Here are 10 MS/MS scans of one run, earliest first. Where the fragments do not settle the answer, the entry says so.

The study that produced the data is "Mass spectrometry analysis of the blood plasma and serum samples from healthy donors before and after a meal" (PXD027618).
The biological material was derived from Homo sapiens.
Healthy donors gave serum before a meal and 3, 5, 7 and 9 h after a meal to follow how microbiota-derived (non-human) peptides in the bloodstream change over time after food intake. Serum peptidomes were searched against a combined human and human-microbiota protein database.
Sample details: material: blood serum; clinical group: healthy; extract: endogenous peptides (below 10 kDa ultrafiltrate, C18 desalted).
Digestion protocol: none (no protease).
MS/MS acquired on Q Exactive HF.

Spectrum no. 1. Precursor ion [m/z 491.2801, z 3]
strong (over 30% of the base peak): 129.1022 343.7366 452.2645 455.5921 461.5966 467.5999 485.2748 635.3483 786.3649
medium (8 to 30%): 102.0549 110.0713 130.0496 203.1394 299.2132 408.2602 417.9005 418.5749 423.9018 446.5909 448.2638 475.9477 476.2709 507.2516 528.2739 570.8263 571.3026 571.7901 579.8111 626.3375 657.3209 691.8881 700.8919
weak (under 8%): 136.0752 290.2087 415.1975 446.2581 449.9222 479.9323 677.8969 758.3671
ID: ERELEEARKKLA
Est. probability: 99%
Matched peaks: 203.1394 = y2, 343.7366 = y6++, 408.2602 = y7++, 448.2638 = y11+++, 415.1975 = b3, 528.2739 = b4, 657.3209 = b5, 786.3649 = b6, 507.2516 = b8++, 571.3026 = b9++, 635.3483 = b10++, 691.8881 = b11++, 626.3375 = b10-H2O++, 102.0549 = a1, 758.3671 = a6, 485.2748 = parent-H2O+++

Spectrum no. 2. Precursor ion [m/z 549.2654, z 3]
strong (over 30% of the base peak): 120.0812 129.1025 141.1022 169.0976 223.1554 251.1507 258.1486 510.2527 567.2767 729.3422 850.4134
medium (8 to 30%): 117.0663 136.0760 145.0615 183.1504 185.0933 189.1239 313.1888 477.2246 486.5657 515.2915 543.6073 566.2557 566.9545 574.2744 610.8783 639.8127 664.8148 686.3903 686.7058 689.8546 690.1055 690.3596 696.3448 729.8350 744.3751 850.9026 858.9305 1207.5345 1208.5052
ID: HIAEDADRKYEEVA
Est. probability: 90%
Taxon: Homo sapiens
Matched peaks: 189.1239 = y2, 251.1507 = b2, 566.2557 = b5, 664.8148 = b11++, 729.3422 = b12++, 510.2527 = b9-NH3++, 223.1554 = a2, 136.0760 = imm(Y)

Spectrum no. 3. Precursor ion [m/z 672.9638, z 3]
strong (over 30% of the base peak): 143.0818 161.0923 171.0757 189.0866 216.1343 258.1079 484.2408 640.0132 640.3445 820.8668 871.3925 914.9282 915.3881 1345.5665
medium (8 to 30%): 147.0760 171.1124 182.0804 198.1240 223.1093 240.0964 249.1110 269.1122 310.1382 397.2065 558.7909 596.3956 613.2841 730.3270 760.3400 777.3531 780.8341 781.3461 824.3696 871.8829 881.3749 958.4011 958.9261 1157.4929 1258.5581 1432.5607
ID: TSSTSYNRGDSTFESKSY
Est. probability: 99%
Taxon: Homo sapiens
Matched peaks: 182.0804 = y1, 269.1122 = y2, 397.2065 = y3, 484.2408 = y4, 613.2841 = y5, 760.3400 = y6, 777.3531 = y13++, 820.8668 = y14++, 871.3925 = y15++, 958.4011 = y17++, 189.0866 = b2, 1258.5581 = y11-H2O, 171.0757 = b2-H2O, 258.1079 = b3-H2O, 161.0923 = a2, 198.1240 = int(SK-H2O), 216.1343 = int(SK)

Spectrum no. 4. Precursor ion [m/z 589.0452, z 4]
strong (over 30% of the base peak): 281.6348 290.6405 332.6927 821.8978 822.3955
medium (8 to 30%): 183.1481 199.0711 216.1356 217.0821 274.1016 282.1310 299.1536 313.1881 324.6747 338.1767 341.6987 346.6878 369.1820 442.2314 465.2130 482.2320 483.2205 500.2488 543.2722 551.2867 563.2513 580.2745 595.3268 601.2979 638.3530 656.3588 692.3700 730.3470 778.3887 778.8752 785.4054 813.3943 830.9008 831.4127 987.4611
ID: [Gln->pyro-Glu]-QEKNPLPSKETIEQEKQAGES
Est. probability: 60%
Matched peaks: 830.9008 = y15++, 369.1820 = b3, 483.2205 = b4, 580.2745 = b5, 290.6405 = b5++, 217.0821 = y2-H2O, 274.1016 = y3-H2O, 601.2979 = y6-H2O, 821.8978 = y15-H2O++, 822.3955 = y15-NH3++, 465.2130 = b4-H2O, 563.2513 = b5-NH3, 281.6348 = b5-H2O++, 282.1310 = b5-NH3++, 338.1767 = b6-H2O++, 216.1356 = int(SK), 313.1881 = int(PSK), 442.2314 = int(PSKE), 656.3588 = int(PSKETI)

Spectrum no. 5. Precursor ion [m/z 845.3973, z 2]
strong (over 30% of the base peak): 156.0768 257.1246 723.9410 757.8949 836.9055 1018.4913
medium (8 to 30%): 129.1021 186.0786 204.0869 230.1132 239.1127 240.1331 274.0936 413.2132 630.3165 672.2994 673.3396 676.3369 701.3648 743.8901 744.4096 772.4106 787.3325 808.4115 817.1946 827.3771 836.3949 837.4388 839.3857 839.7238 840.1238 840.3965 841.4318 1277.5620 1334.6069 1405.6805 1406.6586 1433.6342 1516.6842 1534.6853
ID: SGRTTGIVMDSGDGVTH
Est. probability: 90%
Matched peaks: 156.0768 = y1, 257.1246 = y2, 413.2132 = y4, 672.2994 = y7, 787.3325 = y8, 1018.4913 = b10, 1277.5620 = b13, 1334.6069 = b14, 239.1127 = y2-H2O, 1516.6842 = b16-H2O, 836.3949 = parent-H2O++

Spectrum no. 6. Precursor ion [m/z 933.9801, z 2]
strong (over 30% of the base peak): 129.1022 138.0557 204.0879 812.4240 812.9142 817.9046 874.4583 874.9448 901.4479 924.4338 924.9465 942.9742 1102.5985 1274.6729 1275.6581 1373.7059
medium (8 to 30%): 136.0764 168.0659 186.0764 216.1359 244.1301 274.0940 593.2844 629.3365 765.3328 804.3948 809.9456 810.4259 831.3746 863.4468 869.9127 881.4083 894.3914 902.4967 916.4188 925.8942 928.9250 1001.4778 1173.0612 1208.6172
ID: KDSYVGDEAQSKRGILT
Est. probability: 90%
Matched peaks: 1274.6729 = y12, 812.4240 = y15++, 244.1301 = b2, 593.2844 = b5, 765.3328 = b7, 894.3914 = b8, 817.9046 = b15++, 874.4583 = b16++, 629.3365 = y12-NH3++, 216.1359 = a2, 136.0764 = imm(Y)

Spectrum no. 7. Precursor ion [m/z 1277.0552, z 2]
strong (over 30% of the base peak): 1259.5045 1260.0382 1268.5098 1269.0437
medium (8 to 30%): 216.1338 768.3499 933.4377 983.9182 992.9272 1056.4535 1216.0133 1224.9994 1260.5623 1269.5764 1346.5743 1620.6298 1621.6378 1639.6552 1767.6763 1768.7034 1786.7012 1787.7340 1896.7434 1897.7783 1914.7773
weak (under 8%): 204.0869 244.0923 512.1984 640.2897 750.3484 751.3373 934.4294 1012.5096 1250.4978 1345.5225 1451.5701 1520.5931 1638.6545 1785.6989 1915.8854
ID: SSSYSKQFTSSTSYNRGDSTFES
Est. probability: 60%
Matched peaks: 512.1984 = b5, 640.2897 = b6, 768.3499 = b7, 1346.5743 = y12-NH3, 1520.5931 = y14-NH3, 1621.6378 = y15-NH3, 1768.7034 = y16-NH3, 1056.4535 = y19-NH3++, 244.0923 = b3-H2O, 750.3484 = b7-H2O, 751.3373 = b7-NH3, 983.9182 = b18-NH3++, 1216.0133 = b22-NH3++

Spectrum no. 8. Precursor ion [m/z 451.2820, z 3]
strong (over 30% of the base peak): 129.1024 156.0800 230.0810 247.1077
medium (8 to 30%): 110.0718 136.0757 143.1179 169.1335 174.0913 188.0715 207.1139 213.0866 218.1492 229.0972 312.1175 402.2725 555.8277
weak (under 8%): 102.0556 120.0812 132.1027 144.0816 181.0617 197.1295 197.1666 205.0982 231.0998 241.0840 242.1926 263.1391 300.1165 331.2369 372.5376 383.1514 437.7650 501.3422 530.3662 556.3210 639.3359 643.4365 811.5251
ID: KLPDSPALAKKAL
Est. probability: 90%
Taxon: Homo sapiens
Matched peaks: 132.1027 = y1, 331.2369 = y3, 530.3662 = y5, 811.5251 = y8, 555.8277 = y11++

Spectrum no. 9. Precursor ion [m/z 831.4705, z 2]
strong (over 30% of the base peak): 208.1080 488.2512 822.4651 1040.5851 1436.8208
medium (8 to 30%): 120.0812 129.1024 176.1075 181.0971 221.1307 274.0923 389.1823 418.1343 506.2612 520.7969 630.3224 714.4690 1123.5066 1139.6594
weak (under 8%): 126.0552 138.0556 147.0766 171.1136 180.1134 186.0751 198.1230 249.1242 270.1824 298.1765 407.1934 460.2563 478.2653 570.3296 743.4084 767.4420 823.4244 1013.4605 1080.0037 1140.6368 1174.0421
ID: QPPTVVPGGDLAKVQR
Est. probability: 90%
Matched peaks: 714.4690 = y6, 1040.5851 = y10, 520.7969 = y10++, 1139.6594 = y11, 570.3296 = y11++, 1436.8208 = y14, 767.4420 = y15++, 208.1080 = b2-H2O, 407.1934 = b4-NH3, 506.2612 = b5-NH3, 198.1230 = a2, 822.4651 = parent-H2O++, 298.1765 = int(PTV)

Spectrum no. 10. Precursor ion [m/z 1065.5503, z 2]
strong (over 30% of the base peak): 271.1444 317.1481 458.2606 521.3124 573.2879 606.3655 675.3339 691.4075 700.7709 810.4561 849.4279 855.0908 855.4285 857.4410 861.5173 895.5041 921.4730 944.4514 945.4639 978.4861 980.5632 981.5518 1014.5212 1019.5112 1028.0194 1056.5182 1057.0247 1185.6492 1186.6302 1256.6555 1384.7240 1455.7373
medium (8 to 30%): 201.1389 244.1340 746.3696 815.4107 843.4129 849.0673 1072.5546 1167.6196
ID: KTIDDLEEKLAQAKEENVG
Est. probability: 99%
Taxon: Homo sapiens
Matched peaks: 675.3339 = y6, 746.3696 = y7, 945.4639 = y9, 1186.6302 = y11, 458.2606 = b4, 573.2879 = b5, 815.4107 = b7, 944.4514 = b8, 1072.5546 = b9, 1185.6492 = b10, 1256.6555 = b11, 1384.7240 = b12, 921.4730 = b16++, 978.4861 = b17++, 1028.0194 = b18++, 1167.6196 = b10-H2O, 1019.5112 = b18-NH3++, 1057.0247 = parent-NH3++